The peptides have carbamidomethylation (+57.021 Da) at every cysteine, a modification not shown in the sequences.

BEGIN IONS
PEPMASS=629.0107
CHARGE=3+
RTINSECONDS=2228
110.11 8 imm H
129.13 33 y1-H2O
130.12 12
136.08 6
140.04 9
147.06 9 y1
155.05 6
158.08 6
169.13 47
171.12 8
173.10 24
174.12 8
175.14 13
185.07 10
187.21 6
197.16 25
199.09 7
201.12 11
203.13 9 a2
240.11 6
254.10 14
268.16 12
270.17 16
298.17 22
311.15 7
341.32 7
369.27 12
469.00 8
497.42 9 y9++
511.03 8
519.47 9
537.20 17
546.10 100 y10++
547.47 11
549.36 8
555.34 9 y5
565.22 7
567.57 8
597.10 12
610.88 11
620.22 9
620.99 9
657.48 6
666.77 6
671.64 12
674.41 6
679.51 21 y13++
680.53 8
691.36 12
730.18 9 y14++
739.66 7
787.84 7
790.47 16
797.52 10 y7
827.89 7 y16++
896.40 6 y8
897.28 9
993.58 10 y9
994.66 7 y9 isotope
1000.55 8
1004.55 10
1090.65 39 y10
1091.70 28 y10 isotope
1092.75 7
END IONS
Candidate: ETPVTPAVPPVKNPSSHK
Certainty: very strong
Mass error: -0.1 ppm
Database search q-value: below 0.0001
Protein: Nascent polypeptide-associated complex subunit alpha, muscle-specific form (Naca, P70670)
Organism: Mus musculus
Order not fixed by the main ion series: E1-T2, P3-V4, P6-V8, K12-N13, P14-H17

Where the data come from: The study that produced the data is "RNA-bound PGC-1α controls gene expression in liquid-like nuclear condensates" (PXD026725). Taxon: Mus musculus. Protease used: trypsin. Fragment tolerance: 0.5 m/z.